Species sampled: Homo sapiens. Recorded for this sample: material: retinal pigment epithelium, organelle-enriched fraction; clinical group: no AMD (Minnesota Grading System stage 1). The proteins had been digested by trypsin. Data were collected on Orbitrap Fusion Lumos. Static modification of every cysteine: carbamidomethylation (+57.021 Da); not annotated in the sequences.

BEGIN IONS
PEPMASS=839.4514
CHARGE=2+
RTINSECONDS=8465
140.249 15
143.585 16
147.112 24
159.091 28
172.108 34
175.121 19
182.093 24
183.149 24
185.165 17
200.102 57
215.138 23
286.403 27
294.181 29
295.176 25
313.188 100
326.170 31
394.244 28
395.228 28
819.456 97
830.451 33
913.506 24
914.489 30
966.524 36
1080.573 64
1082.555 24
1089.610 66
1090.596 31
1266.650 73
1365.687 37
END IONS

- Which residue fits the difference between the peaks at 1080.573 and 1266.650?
  A gap of 186.077 fits tryptophan (W), residue mass 186.079.

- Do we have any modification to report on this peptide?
  No modification to report.

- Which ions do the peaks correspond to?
  y1 +K (147.112); y2 +F (294.181); y3 +T (395.228); y7 (819.456); y8 +F (966.524); y9 +N (1080.573); y10 +W (1266.650); b2 +QA (200.102); b3 +L (313.188); b2-H2O (182.093); b3-H2O (295.176); b4-H2O (394.244); a2 (172.108); precursor-H2O²⁺ (830.451); internal-PID (326.170); immonium W (159.091)

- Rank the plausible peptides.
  {"QALVWNFPIDVTFK": "confident"}

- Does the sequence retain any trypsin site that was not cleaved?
  No missed cleavages.

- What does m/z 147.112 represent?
  The ion at m/z 147.112 is y1, corresponding to the last residue (K), charge 1+.

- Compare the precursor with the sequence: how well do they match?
  Calculated m/z: 839.4536; error: -2.6 ppm.

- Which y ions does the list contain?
  y1, y2, y3, y7, y8, y9 and y10.